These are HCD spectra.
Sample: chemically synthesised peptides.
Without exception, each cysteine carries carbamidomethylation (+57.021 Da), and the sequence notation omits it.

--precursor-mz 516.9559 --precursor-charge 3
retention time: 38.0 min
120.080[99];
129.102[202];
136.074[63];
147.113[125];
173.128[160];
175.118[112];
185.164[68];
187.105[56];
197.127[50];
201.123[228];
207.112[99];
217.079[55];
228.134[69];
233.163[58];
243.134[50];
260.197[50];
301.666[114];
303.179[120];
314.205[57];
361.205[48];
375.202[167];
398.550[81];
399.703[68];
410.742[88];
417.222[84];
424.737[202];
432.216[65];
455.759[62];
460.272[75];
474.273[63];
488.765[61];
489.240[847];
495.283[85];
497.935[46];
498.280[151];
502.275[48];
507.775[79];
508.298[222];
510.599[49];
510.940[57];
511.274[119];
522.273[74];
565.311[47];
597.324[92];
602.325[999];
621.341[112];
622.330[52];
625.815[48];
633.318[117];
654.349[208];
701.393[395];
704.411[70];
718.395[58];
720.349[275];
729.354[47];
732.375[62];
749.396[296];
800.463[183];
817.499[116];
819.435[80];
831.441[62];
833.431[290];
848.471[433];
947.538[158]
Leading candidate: YKMVVQVVIGEQR (0.98)
Theoretical neutral mass: 1547.8494 Da
Explained intensity: 54%
Bond coverage: 9 of 12
Neutral mass: 1547.846 Da
Identified fragments: 602.33 [y5], 489.24 [y4], 848.47 [b7], 701.39 [y6], 749.40 [b6], 424.74 [b7(2+)], 800.46 [y7], 375.20 [b6(2+)], 947.54 [b8], 303.18 [y2], 511.27 [parent-NH3(3+)], 301.67 [y5(2+)], 175.12 [y1], 621.34 [b5], 522.27 [b4], 228.13 [internal VQ], 432.22 [y3], 136.07 [immonium Y], 474.27 [b8(2+)], 732.38 [b6-NH3], 831.44 [b7-NH3], 455.76 [y8-H2O(2+)]